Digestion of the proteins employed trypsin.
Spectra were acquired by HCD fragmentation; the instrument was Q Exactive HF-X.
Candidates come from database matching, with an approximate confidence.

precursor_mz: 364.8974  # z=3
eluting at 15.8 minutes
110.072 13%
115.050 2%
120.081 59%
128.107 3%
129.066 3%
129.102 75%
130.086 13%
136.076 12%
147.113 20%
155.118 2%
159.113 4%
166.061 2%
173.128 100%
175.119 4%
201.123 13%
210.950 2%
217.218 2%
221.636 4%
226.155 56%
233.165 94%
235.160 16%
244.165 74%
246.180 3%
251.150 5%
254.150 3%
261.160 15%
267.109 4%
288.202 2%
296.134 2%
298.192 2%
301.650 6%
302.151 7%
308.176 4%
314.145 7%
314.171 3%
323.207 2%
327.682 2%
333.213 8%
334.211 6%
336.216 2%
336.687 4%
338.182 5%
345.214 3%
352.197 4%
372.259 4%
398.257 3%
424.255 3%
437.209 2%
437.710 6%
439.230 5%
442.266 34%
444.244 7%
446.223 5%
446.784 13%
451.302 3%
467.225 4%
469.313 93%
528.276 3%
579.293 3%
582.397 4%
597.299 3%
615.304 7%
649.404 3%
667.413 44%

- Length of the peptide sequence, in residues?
  Length: 10 residues.

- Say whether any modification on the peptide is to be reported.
  No reportable modification.

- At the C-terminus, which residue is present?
  Lysine (K).

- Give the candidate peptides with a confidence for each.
  SLPKPKPPTK (98%)

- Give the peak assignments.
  [(173.128, "a2"), (129.102, "y1-H2O"), (667.413, "y6"), (442.266, "y4"), (147.113, "y1"), (201.123, "b2"), (130.086, "y1-NH3"), (446.784, "y8²⁺"), (334.211, "y6²⁺"), (221.636, "y4²⁺"), (451.302, "int(PKPK)"), (398.257, "y7²⁺"), (345.214, "y3"), (424.255, "y4-H2O"), (649.404, "y6-H2O"), (298.192, "y8³⁺"), (323.207, "int(PKP)")]